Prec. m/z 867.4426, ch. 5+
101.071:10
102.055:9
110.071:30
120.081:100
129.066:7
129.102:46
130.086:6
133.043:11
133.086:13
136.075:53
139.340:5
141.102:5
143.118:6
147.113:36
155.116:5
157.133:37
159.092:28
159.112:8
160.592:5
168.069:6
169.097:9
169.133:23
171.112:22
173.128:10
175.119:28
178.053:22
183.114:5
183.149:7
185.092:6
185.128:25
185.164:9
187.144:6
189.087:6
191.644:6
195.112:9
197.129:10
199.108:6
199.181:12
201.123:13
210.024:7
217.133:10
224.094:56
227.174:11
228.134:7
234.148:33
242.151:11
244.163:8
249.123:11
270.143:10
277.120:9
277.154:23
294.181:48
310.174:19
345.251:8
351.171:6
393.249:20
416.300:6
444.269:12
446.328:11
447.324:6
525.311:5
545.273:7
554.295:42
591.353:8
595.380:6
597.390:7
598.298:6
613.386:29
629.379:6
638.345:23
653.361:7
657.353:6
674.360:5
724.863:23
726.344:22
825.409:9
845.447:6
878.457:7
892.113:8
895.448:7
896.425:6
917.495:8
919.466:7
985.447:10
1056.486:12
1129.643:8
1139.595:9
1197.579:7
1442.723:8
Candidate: ALSC[Carbamidomethyl]LYVILC[Carbamidomethyl]NHSPQVFHPHVQALVPPVVAC[Carbamidomethyl]VGDPFYK via the M+1 peak [very low]; else ALSC[Carbamidomethyl]LYVILC[Carbamidomethyl]N[Deamidated]HSPQVFHPHVQALVPPVVAC[Carbamidomethyl]VGDPFYK [very low]; else ALSC[Carbamidomethyl]LYVILC[Carbamidomethyl]NHSPQVFHPHVQ[Deamidated]ALVPPVVAC[Carbamidomethyl]VGDPFYK [very low]; else ALSC[Carbamidomethyl]LYVILC[Carbamidomethyl]NHSPQ[Deamidated]VFHPHVQALVPPVVAC[Carbamidomethyl]VGDPFYK [very low]
Protein's organism: Homo sapiens
Ions assigned (first sequence): 101.071 = imm. Q; 110.071 = imm. H; 120.081 = imm. F; 129.102 = y1-H2O+; 130.086 = y1-NH3+; 133.043 = imm. C(cam); 136.075 = imm. Y; 147.113 = y1+; 157.133 = a2+; 185.128 = b2+; 244.163 = a3+; 294.181 = int(VPP); 310.174 = y2+; 393.249 = int(VPPV); 545.273 = b5+; 554.295 = y4+; 724.863 = y13++; 726.344 = y6+; 825.409 = y7+; 919.466 = b16-H2O++; 985.447 = y8+; 1056.486 = y9+; 1442.723 = b25++

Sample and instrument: Organism: Homo sapiens. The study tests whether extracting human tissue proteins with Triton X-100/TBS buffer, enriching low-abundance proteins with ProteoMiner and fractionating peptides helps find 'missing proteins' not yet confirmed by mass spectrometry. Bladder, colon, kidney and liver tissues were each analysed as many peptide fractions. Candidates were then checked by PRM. Which fragmentation method? HCD.